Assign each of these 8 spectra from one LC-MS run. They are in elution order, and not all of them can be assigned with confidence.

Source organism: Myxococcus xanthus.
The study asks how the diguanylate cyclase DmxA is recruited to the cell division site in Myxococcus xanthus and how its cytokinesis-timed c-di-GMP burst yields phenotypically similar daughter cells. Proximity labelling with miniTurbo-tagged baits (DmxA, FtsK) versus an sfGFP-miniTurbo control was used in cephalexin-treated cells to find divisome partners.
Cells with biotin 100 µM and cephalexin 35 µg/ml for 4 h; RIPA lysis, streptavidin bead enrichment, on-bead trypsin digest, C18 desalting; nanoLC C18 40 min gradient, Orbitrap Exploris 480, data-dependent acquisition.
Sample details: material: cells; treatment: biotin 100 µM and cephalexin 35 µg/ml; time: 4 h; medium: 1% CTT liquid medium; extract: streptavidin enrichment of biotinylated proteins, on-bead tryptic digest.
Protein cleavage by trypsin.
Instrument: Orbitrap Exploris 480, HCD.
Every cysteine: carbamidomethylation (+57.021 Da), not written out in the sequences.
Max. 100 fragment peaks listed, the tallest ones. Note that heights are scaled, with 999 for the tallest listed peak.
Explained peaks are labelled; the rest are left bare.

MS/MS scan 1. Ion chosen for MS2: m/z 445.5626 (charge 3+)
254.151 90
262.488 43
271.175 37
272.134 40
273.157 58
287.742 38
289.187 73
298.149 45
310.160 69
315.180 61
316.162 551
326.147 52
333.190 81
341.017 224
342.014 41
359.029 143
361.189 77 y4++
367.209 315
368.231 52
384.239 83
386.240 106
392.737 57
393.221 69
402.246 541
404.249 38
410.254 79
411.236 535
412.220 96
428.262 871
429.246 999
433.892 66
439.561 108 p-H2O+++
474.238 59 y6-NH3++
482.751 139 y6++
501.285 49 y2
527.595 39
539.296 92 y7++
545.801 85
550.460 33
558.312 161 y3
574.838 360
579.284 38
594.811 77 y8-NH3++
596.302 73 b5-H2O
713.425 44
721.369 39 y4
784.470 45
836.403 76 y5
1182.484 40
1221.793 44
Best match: EQIKDYGK[Biotin]K
Estimated probability: 0.30
Also possible: EQIKDYGKK[Biotin] 0.05; something else 0.65
Too few site-determining ions to place the modification firmly.

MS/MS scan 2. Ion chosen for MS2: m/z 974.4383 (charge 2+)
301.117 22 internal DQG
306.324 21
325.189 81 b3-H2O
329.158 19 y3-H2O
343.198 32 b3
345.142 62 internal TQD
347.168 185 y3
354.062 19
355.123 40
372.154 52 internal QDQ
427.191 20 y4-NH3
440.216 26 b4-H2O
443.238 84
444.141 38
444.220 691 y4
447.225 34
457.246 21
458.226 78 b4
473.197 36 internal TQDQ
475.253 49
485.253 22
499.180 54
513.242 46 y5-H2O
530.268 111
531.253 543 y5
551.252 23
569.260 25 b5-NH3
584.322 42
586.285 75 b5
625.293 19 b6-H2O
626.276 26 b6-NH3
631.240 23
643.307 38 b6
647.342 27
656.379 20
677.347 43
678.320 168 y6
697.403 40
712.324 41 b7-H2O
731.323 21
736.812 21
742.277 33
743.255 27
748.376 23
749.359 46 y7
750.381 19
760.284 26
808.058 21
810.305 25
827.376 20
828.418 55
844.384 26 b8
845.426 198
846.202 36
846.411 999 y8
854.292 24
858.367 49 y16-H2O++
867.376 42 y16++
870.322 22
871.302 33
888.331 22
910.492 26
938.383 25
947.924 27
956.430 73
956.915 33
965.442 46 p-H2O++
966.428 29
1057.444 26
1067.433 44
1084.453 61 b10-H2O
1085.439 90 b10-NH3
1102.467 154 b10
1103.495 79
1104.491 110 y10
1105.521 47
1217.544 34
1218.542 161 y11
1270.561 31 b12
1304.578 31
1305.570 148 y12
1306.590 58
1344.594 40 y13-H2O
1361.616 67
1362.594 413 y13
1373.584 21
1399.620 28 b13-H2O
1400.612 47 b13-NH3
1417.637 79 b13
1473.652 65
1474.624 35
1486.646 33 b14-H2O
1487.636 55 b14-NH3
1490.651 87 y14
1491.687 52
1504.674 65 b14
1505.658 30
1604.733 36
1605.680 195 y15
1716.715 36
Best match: LTQDQGSNEEPAFSPN[Deamidated]GR
Estimated probability: 0.70
Also possible: something else 0.30

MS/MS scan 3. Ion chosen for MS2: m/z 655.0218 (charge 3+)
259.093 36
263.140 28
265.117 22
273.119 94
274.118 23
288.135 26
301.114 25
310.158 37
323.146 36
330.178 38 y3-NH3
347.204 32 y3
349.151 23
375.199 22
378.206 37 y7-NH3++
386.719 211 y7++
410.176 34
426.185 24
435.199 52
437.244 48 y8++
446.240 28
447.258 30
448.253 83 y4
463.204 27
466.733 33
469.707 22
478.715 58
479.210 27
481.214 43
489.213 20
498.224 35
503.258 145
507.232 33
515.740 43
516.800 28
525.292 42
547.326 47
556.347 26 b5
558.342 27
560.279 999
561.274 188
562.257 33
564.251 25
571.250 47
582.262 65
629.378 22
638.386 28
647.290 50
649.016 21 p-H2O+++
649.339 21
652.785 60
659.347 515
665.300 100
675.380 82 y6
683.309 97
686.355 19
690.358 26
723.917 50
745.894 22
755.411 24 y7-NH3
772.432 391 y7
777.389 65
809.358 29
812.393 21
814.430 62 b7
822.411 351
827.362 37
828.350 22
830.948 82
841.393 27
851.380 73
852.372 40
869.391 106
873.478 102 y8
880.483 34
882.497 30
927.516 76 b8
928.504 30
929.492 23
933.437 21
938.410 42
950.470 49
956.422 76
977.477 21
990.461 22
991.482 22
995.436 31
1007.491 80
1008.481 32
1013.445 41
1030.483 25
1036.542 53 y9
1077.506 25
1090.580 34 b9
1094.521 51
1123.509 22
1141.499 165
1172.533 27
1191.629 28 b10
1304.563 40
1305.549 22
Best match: SKQLVEELYTPNLTATR
Estimated probability: 0.99
Mass error: +0.7 ppm; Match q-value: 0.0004; Peptide ends: one end was not made by the enzyme

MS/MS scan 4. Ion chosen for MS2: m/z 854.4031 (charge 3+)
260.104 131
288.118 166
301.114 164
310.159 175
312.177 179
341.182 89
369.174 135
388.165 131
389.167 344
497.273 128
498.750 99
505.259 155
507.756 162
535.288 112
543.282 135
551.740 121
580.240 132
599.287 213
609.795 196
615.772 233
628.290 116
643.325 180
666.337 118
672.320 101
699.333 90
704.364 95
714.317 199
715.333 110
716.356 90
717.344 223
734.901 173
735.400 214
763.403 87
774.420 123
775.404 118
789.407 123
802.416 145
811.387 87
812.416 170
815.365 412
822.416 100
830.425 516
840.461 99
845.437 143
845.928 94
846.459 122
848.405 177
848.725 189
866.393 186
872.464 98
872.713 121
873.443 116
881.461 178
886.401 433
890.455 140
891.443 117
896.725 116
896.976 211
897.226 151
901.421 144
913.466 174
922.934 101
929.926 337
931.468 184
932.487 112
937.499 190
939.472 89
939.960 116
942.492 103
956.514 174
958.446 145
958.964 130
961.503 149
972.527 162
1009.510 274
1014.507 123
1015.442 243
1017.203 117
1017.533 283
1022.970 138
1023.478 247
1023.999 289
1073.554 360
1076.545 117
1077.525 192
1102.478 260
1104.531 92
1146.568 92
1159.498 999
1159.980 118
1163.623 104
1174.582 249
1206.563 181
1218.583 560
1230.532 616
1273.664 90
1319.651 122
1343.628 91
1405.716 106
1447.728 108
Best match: unknown

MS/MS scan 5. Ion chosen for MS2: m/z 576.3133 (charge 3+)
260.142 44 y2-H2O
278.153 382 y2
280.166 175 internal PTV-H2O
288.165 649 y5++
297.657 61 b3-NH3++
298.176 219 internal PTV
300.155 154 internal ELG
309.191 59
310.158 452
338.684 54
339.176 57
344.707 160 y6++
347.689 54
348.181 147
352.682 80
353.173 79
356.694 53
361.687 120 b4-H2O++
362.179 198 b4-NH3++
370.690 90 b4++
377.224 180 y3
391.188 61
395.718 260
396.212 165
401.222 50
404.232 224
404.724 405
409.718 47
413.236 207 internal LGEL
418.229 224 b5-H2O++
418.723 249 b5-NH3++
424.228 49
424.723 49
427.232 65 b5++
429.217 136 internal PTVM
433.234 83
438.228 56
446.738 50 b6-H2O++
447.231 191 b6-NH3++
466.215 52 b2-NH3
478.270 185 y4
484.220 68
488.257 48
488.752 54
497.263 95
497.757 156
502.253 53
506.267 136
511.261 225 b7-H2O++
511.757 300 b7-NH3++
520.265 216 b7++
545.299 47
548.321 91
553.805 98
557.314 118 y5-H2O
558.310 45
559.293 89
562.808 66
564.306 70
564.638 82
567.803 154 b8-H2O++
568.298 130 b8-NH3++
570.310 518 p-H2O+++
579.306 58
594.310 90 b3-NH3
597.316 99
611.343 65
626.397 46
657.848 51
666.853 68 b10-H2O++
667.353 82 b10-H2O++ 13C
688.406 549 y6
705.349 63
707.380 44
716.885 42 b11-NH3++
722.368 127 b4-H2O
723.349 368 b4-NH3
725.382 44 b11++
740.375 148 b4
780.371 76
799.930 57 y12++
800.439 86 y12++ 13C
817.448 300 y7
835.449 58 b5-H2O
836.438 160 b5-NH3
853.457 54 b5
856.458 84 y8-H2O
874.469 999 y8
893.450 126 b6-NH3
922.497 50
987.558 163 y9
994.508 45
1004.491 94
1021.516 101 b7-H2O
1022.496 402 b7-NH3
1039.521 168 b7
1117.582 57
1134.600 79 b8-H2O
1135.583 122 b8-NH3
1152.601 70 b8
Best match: QK[Biotin]KELGELPTVMK
Estimated probability: 0.70
Also possible: QKK[Biotin]ELGELPTVMK 0.15
Too few site-determining ions to place the modification firmly.

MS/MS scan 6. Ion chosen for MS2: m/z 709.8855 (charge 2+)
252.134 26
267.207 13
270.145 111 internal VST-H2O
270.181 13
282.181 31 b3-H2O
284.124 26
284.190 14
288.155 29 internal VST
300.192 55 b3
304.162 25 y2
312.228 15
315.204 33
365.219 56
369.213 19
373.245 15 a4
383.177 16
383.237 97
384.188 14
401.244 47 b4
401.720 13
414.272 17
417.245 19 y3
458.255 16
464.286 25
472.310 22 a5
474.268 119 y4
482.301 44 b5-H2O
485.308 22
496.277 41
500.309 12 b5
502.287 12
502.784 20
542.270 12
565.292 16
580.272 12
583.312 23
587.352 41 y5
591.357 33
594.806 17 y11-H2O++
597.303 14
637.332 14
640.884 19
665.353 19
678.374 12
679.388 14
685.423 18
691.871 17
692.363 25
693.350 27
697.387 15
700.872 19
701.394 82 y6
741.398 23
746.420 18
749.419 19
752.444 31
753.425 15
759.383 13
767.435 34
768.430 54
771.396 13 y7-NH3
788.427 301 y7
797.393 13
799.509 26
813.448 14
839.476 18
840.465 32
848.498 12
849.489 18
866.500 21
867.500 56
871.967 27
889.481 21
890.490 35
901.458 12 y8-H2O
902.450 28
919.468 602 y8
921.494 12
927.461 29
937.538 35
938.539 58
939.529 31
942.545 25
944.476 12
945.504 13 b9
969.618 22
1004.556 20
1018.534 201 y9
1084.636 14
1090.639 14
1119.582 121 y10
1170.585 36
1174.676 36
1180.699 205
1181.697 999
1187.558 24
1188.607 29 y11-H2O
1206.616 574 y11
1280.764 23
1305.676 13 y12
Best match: LVSTVMSNIGLER
Estimated probability: 0.99
Mass error: -2.4 ppm; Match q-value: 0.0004; Peptide ends: one end was not made by the enzyme

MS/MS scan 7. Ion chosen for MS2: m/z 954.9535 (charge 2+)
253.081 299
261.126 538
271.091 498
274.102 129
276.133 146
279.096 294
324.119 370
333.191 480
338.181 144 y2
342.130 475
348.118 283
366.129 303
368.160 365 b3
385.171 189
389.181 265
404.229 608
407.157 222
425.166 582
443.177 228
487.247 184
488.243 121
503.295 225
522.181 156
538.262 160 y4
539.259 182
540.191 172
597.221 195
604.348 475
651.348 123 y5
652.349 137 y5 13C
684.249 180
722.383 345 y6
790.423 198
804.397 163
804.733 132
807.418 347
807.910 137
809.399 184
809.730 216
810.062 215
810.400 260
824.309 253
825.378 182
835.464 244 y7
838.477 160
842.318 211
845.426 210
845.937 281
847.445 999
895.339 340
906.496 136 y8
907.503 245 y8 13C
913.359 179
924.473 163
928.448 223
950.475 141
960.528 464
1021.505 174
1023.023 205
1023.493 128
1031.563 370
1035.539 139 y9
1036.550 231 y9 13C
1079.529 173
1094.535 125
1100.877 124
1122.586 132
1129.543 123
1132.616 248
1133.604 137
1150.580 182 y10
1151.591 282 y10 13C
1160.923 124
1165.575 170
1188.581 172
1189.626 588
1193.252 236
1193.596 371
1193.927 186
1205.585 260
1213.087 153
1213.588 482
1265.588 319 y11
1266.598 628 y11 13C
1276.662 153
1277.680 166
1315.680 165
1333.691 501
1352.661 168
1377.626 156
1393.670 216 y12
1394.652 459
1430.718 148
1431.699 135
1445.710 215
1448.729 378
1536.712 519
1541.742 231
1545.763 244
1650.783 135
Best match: FGYFQDDEALALEAYR at M+1
Estimated probability: 0.85
Also possible: something else 0.15
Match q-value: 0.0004

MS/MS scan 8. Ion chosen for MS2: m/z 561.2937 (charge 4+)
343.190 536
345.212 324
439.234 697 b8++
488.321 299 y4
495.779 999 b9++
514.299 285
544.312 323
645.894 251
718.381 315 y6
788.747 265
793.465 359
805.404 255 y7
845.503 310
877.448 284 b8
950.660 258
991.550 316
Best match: RAGHQVEVLFLDASDDSLIR at M+1
Estimated probability: 0.90
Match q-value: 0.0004